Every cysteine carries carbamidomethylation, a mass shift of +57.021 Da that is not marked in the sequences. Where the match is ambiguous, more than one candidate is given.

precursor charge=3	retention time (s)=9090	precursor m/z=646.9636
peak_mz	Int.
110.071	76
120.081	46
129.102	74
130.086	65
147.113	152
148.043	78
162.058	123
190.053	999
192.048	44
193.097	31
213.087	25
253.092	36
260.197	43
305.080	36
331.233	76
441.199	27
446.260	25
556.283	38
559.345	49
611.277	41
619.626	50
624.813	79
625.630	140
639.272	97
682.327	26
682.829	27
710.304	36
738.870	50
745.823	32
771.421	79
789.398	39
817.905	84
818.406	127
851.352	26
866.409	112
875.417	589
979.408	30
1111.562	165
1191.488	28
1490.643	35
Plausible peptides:
1) [+43.0058]-M[+15.9949]NGTLDHPDQPDLDAIK - 0.99
Mods: carbamylation on the N-terminus and oxidation on M1
Bond coverage: 12 of 16
Precursor neutral mass: 1937.869 Da
Order not shown by the fragments: M1-N2, P8-Q10, P11-D12
Matched peaks: 147.113 is y1; 260.197 is y2; 331.233 is y3; 446.260 is y4; 559.345 is y5; 771.421 is y7; 1111.562 is y10; 556.283 is y10^2+; 624.813 is y11^2+; 682.327 is y12^2+; 738.870 is y13^2+; 789.398 is y14^2+; 817.905 is y15^2+; 129.102 is y1-H2O; 130.086 is y1-NH3; 866.409 is y16-NH3^2+; 625.630 is precursor-CH4SO^3+; 441.199 is int(PDLD); 110.071 is imm H; 682.829 is y12^2+ M+1; 818.406 is y15^2+ M+1

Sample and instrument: This sample is of Homo sapiens origin. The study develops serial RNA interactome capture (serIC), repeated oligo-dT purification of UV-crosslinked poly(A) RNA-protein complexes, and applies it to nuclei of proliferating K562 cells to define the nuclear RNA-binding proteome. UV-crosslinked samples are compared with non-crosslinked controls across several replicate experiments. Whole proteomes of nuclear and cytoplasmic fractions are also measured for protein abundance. Sample conditions: strain: K562; material: nuclei; treatment: UV crosslinking; dose: 0.4 J/cm2 UVC; extract: serial poly(A) RNA interactome capture; method: nanoLC-MS/MS Q Exactive Plus, data-dependent; fraction: strong anion exchange pH 3. Digestion protease: trypsin. Fragmentation method: HCD.